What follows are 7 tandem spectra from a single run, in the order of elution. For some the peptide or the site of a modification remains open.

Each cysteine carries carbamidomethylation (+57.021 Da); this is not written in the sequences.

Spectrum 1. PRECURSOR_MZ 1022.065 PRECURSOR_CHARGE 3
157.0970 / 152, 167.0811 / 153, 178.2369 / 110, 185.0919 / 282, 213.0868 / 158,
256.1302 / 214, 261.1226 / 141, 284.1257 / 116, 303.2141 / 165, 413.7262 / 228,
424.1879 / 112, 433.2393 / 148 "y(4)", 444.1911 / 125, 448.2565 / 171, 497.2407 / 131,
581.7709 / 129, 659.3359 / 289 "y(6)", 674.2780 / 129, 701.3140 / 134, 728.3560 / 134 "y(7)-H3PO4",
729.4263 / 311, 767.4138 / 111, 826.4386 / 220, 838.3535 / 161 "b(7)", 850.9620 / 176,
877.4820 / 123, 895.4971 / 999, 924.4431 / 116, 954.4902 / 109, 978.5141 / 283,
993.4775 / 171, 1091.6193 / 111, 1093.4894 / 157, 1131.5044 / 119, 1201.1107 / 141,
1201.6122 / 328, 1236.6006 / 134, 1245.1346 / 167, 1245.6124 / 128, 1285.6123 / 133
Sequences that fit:
* LGEDPYYT[Phospho]EN[Deamidated]GGGQGYSSGPGAS[Phospho]PETQGK - less likely, 30%
* LGEDPYYTENGGGQGYSS[Phospho]GPGAS[Phospho]PETQGK isolated at M+1 - less likely, 10%
* LGEDPYYTENGGGQGYS[Phospho]SGPGAS[Phospho]PETQGK isolated at M+1 - less likely, 10%

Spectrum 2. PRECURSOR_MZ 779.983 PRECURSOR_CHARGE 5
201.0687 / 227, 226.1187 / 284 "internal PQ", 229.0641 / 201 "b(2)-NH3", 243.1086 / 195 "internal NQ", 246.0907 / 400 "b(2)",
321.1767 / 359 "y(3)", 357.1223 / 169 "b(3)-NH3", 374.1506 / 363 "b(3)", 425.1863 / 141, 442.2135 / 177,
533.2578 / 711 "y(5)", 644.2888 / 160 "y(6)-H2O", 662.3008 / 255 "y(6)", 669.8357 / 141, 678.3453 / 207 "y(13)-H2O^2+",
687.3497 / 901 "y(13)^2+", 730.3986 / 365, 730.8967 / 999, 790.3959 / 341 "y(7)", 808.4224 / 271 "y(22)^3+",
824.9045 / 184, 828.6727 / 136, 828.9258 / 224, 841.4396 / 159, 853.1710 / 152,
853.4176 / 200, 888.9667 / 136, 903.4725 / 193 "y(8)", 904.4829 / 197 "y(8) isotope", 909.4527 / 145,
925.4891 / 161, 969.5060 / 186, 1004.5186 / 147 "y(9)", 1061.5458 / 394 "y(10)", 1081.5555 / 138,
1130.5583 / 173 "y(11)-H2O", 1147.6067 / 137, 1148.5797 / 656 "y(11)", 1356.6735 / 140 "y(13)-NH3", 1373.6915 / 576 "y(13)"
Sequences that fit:
* MNQLLS[Phospho]RTPALS[Phospho]PQRPLTTQQPQSGTLKEPDSSK isolated at M+1 - about even, 45%
* MNQLLS[Phospho]RT[Phospho]PALSPQRPLTTQQPQSGTLKEPDSSK isolated at M+1 - less likely, 25%
* MNQLLS[Phospho]RTPALSPQRPLT[Phospho]TQQPQSGTLKEPDSSK isolated at M+1 - less likely, 5%
* MNQLLS[Phospho]RTPALSPQRPLTT[Phospho]QQPQSGTLKEPDSSK isolated at M+1 - less likely, 5%
Organism: Mus musculus

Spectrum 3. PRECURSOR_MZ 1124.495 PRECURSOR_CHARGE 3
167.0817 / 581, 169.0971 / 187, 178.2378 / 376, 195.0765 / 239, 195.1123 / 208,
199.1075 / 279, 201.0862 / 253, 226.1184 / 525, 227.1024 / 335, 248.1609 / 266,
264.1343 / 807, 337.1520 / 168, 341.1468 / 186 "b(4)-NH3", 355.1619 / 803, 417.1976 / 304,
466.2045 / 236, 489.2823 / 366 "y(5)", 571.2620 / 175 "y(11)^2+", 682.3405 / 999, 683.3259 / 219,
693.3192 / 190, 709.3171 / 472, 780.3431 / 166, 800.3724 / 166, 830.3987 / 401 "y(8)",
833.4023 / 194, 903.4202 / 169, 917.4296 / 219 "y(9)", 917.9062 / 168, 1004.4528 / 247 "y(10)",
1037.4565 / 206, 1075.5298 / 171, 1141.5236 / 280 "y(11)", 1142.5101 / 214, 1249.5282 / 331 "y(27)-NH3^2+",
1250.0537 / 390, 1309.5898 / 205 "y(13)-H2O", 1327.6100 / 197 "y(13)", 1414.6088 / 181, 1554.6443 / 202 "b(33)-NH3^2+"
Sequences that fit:
* AAQSAFS[Phospho]IPSAGGGGGPYGSQDSVHSSPEDSVGAR isolated at M+1 - less likely, 20%
* AAQSAFSIPSAGGGGGPYGS[Phospho]QDSVHSSPEDSVGAR isolated at M+1 - less likely, 10%
* AAQSAFSIPS[Phospho]AGGGGGPYGSQDSVHSSPEDSVGAR isolated at M+1 - less likely, 10%
* AAQS[Phospho]AFSIPSAGGGGGPYGSQDSVHSSPEDSVGAR isolated at M+1 - less likely, 10%

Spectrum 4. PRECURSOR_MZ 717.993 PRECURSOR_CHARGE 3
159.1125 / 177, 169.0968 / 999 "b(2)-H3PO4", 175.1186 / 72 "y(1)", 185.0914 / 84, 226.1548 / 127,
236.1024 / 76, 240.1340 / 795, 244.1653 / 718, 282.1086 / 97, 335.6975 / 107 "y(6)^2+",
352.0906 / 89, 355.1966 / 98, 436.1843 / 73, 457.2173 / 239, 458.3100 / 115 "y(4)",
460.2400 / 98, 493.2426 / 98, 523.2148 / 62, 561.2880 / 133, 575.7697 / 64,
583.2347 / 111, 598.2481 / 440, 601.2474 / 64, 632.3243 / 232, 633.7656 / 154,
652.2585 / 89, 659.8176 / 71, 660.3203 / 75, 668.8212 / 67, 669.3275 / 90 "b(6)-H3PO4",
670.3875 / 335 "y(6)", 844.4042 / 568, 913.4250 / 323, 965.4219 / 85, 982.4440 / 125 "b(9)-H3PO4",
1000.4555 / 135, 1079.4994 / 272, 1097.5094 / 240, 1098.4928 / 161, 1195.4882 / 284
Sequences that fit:
* S[Phospho]VSYHLSPEENSAPDALVR isolated at M+1 - less likely, 25%
* SVSYHLSPEEN[Deamidated]S[Phospho]APDALVR - less likely, 15%
* SVSYHLS[Phospho]PEENSAPDALVR isolated at M+1 - less likely, 5%

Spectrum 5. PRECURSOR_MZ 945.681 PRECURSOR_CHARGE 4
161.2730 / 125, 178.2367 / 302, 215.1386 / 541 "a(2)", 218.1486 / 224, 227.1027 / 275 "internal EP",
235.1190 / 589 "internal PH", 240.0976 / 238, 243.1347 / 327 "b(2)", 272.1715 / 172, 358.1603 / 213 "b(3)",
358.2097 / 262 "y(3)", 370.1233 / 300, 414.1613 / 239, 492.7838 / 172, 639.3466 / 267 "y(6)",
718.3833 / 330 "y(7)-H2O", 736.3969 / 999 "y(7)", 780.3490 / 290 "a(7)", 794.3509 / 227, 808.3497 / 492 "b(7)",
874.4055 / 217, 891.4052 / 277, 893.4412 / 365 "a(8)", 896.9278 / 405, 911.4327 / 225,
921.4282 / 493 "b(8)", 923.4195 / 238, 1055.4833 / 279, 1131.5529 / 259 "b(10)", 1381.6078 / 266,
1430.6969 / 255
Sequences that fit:
* IEDSEPHIPLIDDTDAEDDAPTKRNSS[Phospho]PPPSPNK isolated at M+2 - less likely, 30%
* IEDSEPHIPLIDDT[Phospho]DAEDDAPTKRN[Deamidated]SSPPPSPNK isolated at M+1 - less likely, 15%
* IEDSEPHIPLIDDTDAEDDAPTKRNS[Phospho]SPPPSPNK isolated at M+2 - less likely, 5%
* IEDSEPHIPLIDDT[Phospho]DAEDDAPTKRNSSPPPSPNK isolated at M+2 - less likely, 5%

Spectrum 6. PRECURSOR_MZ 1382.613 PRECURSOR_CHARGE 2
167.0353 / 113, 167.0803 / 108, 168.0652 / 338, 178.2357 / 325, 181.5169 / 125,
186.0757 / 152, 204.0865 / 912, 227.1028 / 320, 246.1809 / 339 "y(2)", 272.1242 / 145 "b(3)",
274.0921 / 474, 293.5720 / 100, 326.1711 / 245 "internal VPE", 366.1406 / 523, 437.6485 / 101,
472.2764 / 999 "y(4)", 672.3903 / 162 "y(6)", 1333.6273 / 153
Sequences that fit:
* AEALSSLHGDDQDS[Phospho]EDEVLTVPEVK isolated at M+1 - less likely, 25%
* AEALSS[Phospho]LHGDDQDSEDEVLTVPEVK isolated at M+1 - less likely, 15%
* AEALS[Phospho]SLHGDDQDSEDEVLTVPEVK isolated at M+1 - less likely, 15%

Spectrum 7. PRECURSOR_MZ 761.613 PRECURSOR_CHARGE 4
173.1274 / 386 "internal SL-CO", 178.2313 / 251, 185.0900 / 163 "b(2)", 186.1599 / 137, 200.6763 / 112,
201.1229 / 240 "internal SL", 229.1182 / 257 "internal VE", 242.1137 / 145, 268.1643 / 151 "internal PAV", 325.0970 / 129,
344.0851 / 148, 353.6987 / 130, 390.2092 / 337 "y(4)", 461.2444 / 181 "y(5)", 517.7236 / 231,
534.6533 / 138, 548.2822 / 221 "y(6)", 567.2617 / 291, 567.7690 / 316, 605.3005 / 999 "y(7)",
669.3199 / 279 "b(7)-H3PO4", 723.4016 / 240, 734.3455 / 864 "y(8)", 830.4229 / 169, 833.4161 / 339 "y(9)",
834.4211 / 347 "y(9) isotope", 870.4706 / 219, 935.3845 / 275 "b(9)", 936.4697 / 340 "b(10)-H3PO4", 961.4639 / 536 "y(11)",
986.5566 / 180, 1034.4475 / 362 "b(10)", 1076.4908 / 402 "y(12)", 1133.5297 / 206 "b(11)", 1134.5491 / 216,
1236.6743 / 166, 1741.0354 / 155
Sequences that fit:
* SPS[Phospho]QSSLPAVVVETFSATVN[Deamidated]GAVEGSAGTGR - highly likely, 90%
Monoisotopic mass: 3042.4183 Da | Explained intensity: 67% | Organism: Mus musculus

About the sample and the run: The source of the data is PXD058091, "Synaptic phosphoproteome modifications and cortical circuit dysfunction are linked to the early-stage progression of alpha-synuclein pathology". Derived from Mus musculus. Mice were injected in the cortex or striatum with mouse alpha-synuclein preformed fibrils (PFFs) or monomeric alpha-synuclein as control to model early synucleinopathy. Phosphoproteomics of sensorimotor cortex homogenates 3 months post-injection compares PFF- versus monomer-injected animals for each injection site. Conditions of this sample: strain: C57; material: sensorimotor cortex homogenate; treatment: alpha-synuclein preformed fibrils; time: 3 months post-injection; extract: phosphopeptide enrichment (PolyMAC). The protease here was trypsin. The measurements used Orbitrap Fusion Lumos as the mass spectrometer and HCD for fragmentation.